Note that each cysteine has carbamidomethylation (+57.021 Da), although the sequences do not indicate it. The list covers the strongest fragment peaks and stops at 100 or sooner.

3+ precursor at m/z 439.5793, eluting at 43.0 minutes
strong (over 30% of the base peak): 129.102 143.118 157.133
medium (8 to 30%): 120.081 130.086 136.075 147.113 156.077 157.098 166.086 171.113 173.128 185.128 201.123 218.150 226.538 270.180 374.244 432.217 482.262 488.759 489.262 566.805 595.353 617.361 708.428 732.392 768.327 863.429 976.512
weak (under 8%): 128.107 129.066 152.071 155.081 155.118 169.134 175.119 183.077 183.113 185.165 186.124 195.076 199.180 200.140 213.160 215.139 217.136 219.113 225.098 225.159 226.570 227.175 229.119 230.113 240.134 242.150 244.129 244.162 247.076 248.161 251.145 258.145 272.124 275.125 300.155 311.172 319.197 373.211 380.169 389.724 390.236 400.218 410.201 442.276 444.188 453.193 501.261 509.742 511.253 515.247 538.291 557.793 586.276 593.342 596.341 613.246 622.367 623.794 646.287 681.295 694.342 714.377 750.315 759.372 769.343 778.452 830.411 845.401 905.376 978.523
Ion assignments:
m/z 147.113: y1
m/z 218.150: y2
m/z 374.244: y4
m/z 489.262: y5
m/z 617.361: y6
m/z 732.392: y7
m/z 863.429: y8
m/z 432.217: y8++
m/z 976.512: y9
m/z 488.759: y9++
m/z 538.291: y10++
m/z 566.805: y11++
m/z 185.128: b2
m/z 242.150: b3
m/z 129.102: y1-H2O
m/z 130.086: y1-NH3
m/z 200.140: y2-H2O
m/z 201.123: y2-NH3
m/z 714.377: y7-H2O
m/z 157.133: a2
m/z 270.180: int. LGV
m/z 272.124: int. DGV
m/z 400.218: int. KDGV
Best match: ALGVLMDKDGVAK
Certainty: 99%
Backbone bonds with an ion: 10 of 12 | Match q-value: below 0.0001 | Termini: one end was not made by the enzyme | Order not shown by the fragments: A1-L2, G10-V11

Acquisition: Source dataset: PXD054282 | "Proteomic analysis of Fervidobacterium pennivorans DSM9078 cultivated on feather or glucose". Taxonomy: Fervidobacterium pennivorans DSM 9078. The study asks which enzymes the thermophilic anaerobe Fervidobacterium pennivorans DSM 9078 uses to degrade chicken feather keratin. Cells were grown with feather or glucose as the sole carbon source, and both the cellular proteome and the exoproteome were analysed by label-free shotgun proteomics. Experimental condition: strain: DSM 9078; genome: CP003260. The sample was digested using trypsin. MS/MS acquired on Orbitrap Exploris 480.